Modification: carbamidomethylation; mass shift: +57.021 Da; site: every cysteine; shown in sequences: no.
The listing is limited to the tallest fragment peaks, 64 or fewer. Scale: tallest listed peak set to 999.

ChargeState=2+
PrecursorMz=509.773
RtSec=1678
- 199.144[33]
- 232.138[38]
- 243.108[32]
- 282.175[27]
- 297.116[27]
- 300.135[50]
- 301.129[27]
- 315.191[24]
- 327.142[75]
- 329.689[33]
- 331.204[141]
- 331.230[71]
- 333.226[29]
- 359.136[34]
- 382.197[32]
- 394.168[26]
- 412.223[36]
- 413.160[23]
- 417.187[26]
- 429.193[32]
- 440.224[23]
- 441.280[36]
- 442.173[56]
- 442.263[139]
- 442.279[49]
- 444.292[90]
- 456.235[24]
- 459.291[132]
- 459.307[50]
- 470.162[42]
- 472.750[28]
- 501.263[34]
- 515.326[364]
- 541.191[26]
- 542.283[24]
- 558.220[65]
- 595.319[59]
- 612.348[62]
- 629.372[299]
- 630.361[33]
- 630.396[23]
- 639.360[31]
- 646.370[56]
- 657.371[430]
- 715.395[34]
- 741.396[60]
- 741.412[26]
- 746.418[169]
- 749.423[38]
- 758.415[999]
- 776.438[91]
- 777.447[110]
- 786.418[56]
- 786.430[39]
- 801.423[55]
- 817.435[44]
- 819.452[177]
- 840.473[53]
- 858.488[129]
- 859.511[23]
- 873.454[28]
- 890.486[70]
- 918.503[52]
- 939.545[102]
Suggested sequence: GANFNAIVGR (prob. 99%)
Modifications: none; Calculated monoisotopic mass: 1017.5356 Da; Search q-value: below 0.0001; Protein's organism: Caulobacter vibrioides
Annotation: 232.138 = y(2) | 331.204 = y(3) | 444.292 = y(4) | 515.326 = y(5) | 629.372 = y(6) | 315.191 = y(6)^2+ | 776.438 = y(7) | 890.486 = y(8) | 243.108 = b(3) | 612.348 = y(6)-NH3 | 873.454 = y(8)-NH3 | 472.750 = y(9)-NH3^2+ | 558.220 = b(6)-NH3 | 501.263 = precursor-NH3^2+

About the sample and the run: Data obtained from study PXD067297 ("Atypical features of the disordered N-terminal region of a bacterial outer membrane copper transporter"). Species sampled: Caulobacter vibrioides NA1000. Sample conditions: strain: NA1000; medium: PYE. Proteins were cut into peptides with trypsin. Run on timsTOF Pro.